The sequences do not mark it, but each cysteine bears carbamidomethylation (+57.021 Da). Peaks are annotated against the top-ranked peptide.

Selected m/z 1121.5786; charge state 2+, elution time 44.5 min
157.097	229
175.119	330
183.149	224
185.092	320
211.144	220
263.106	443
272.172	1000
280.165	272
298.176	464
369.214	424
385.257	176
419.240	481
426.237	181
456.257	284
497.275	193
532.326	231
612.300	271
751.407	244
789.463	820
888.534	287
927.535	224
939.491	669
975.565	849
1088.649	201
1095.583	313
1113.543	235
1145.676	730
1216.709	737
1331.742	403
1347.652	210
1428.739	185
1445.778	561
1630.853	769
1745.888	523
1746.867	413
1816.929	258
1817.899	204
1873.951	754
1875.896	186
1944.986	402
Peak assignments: 272.172 -> y2 | 975.565 -> y9 | 789.463 -> y7 | 1630.853 -> y16 | 1873.951 -> y19 | 1216.709 -> y12 | 1145.676 -> y11 | 1445.778 -> y14 | 1745.888 -> y17 | 419.240 -> y3 | 298.176 -> b3 | 369.214 -> b4 | 1331.742 -> y13 | 1944.986 -> y20 | 175.119 -> y1 | 185.092 -> b2 | 888.534 -> y8 | 280.165 -> b3-H2O | 612.300 -> b7 | 1816.929 -> y18 | 532.326 -> y4 | 157.097 -> a2 | 183.149 -> int PI-CO | 211.144 -> int PI | 1088.649 -> y10 | 497.275 -> b6 | 1428.739 -> y14-NH3 | 426.237 -> b5
What it could be:
1. SPIAGADGQNDAGLSVGSLLFPR - 99%
Mods: none
Elemental formula: C97H156N28O33
Explained intensity: 77%
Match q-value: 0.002
Source protein: Choloylglycine hydrolase/NAAA C-terminal domain-containing protein (PMEA_00025239, A0AAU9XLN9)
Precursor neutral mass: 2241.143 Da
Stretches of unproven order: S1-P2, G8-Q9, G17-L19

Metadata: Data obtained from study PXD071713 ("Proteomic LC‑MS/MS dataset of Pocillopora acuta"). The biological material was derived from Pocillopora acuta. The protease here was trypsin. Spectra from Q Exactive HF, fragmentation method HCD.